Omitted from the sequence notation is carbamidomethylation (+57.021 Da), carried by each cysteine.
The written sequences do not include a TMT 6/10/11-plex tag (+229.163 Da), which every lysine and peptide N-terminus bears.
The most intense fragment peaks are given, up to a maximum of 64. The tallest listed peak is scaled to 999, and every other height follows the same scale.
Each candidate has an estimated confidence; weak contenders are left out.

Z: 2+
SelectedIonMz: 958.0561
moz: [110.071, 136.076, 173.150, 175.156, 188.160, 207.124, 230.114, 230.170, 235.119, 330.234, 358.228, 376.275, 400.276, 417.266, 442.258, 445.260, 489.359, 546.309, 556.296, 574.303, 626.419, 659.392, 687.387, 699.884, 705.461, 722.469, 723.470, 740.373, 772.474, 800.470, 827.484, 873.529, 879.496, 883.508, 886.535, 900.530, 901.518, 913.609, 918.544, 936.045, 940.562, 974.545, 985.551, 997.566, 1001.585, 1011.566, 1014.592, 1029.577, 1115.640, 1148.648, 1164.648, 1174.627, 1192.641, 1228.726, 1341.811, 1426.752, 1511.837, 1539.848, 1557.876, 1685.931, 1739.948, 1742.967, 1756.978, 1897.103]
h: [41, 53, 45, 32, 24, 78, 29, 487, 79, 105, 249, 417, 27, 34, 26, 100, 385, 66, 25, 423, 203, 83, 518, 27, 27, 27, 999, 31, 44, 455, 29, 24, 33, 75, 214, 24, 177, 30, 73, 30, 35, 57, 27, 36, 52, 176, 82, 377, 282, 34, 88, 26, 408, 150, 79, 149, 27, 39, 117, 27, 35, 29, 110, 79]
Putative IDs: {"QSELITQYPHLK": "99%"}
Elemental formula: C82[13C]8H145N19[15N]2O24
Error: -0.2 ppm
Share of listed intensity explained: 89%
Precursor neutral mass: 1914.098 Da
Peak assignments: 110.07 [immonium H], 136.08 [immonium Y], 207.12 [internal PH-CO], 230.11 [internal TQ], 230.17 [whole tag], 235.12 [internal PH], 330.23 [a(1)], 358.23 [b(1)], 376.28 [y(1)], 417.27 [a(2)], 445.26 [b(2)], 489.36 [y(2)], 546.31 [a(3)], 556.30 [b(3)-H2O], 574.30 [b(3)], 626.42 [y(3)], 659.39 [a(4)], 687.39 [b(4)], 705.46 [y(4)-H2O], 723.47 [y(4)], 772.47 [a(5)], 800.47 [b(5)], 873.53 [a(6)], 883.51 [b(6)-H2O], 886.54 [y(5)], 901.52 [b(6)], 997.57 [y(6)-NH3], 1001.59 [a(7)], 1011.57 [b(7)-H2O], 1014.59 [y(6)], 1029.58 [b(7)], 1115.64 [y(7)], 1164.65 [a(8)], 1174.63 [b(8)-H2O], 1192.64 [b(8)], 1228.73 [y(8)], 1341.81 [y(9)], 1426.75 [b(10)], 1511.84 [a(11)], 1539.85 [b(11)], 1557.88 [y(11)]

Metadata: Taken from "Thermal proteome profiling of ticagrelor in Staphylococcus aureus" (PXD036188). The biological material was derived from Staphylococcus aureus. Proteolysis: trypsin. Instrument = Q Exactive.